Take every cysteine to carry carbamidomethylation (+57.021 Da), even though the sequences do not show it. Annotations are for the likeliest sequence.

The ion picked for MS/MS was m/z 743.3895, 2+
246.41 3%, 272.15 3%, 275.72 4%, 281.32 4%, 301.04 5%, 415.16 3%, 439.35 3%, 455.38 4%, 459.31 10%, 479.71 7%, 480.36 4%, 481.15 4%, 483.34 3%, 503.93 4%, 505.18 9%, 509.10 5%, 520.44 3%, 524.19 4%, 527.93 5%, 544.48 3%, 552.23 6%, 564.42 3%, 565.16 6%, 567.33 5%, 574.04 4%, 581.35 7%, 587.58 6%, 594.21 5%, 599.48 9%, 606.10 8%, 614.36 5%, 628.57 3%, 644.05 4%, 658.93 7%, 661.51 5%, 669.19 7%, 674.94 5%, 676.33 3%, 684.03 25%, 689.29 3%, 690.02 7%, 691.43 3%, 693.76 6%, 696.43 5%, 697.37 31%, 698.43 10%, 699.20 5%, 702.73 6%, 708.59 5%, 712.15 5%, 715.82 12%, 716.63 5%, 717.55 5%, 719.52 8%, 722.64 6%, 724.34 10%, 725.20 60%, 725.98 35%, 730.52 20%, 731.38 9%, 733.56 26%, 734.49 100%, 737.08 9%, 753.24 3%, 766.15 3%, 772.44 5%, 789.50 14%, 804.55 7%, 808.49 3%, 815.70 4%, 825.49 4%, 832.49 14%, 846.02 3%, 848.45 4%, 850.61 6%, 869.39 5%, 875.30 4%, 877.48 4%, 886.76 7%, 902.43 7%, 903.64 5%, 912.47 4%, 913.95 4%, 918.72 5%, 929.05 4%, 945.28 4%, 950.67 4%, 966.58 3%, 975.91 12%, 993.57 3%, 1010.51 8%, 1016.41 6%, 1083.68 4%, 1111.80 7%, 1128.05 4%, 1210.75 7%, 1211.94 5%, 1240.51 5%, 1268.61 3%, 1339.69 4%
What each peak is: y2 = 246.41 | y6 = 697.37 | y7 = 825.49 | y11 = 1210.75 | y11^2+ = 606.10 | b6 = 661.51 | b7 = 789.50 | b4-NH3 = 459.31 | b7-NH3 = 772.44 | b9-NH3 = 966.58 | precursor-H2O^2+ = 734.49 | y6 iso1 = 698.43 | y11 iso1 = 1211.94
Best hit: QFVTGQQPPQEVK
Posterior probability: 0.99
Other possibilities: -
Modified residues: none
Molecular formula: C66H104N18O21
Calculated mass: 1484.7623 Da
Mass error: +1.4 ppm
Bonds covered: 4 of 12
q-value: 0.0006
Precursor neutral mass: 1484.764 Da

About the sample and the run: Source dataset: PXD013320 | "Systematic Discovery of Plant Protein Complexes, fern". Taxonomy: Ceratopteris richardii. Experimental condition: run type: fraction series; material: frond extract; extract: native extract, size exclusion chromatography. The protease here was trypsin. MS/MS acquired on Orbitrap Fusion. Fragment masses are of low resolution, good to about 0.5 m/z.